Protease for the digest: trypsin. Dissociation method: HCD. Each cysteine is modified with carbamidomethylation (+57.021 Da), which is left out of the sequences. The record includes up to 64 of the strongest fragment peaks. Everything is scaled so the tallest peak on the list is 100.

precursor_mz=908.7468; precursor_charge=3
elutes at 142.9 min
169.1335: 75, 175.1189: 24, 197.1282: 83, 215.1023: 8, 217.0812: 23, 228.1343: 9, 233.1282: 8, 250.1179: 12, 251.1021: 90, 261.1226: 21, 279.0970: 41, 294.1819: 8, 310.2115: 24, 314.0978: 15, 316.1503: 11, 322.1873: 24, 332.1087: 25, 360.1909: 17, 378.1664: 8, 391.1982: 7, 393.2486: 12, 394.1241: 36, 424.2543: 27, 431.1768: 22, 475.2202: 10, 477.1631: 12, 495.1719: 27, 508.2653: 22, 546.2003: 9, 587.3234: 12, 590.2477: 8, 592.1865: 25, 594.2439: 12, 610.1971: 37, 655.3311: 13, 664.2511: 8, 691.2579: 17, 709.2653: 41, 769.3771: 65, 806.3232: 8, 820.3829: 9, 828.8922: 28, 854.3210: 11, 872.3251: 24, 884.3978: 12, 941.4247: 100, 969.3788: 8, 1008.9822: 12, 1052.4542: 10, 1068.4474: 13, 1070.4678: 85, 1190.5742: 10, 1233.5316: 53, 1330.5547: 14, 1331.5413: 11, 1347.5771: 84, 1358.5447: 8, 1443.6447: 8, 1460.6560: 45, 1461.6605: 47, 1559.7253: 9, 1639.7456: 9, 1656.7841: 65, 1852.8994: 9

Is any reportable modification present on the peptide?
No modifications to list.

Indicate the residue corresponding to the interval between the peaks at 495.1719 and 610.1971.
That is a gap of 115.0252, so it matches aspartate (D) (residue mass 115.0269).

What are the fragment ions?
175.1189 [y1 +R]; 322.1873 [y2 +F]; 508.2653 [y3 +W]; 655.3311 [y4 +F]; 769.3771 [y5 +N]; 884.3978 [y6 +D]; 941.4247 [y7 +G]; 1070.4678 [y8 +E]; 1233.5316 [y9 +Y]; 1347.5771 [y10 +N]; 1460.6560 [y11 +I]; 1559.7253 [y12 +V]; 1656.7841 [y13 +P]; 828.8922 [y13++]; 1852.8994 [y15 +PV]; 279.0970 [b2 +DY]; 394.1241 [b3 +D]; 495.1719 [b4 +T]; 610.1971 [b5 +D]; 709.2653 [b6 +V]; 872.3251 [b7 +Y]; 969.3788 [b8 +P]; 1068.4474 [b9 +V]; 1052.4542 [y8-H2O]; 1330.5547 [y10-NH3]; 1639.7456 [y13-NH3]; 820.3829 [y13-NH3++]; 477.1631 [b4-H2O]; 592.1865 [b5-H2O]; 691.2579 [b6-H2O]; 854.3210 [b7-H2O]; 251.1021 [a2]; 169.1335 [int(PV-CO)]; 197.1282 [int(PV)]; 215.1023 [int(DV)]; 217.0812 [int(DT)]; 228.1343 [int(IN)]; 233.1282 [int(YP-CO)]; 261.1226 [int(YP)]; 294.1819 [int(PVP)]; 310.2115 [int(PVI)]; 314.0978 [int(DTD-H2O)]; 316.1503 [int(TDV)]; 332.1087 [int(DTD)]; 360.1909 [int(VYP)]; 378.1664 [int(DVY)]; 391.1982 [int(INY)]; 393.2486 [int(PVPV)]; 424.2543 [int(PVIN)]; 431.1768 [int(DTDV)]; 475.2202 [int(DVYP)]; 1461.6605 [y11 M+1]

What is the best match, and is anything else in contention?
{"DYDTDVYPVPVINYEGDNFWFR": "99%"}

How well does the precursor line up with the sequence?
Since the calculated m/z is 908.7466, the error works out to +0.2 ppm.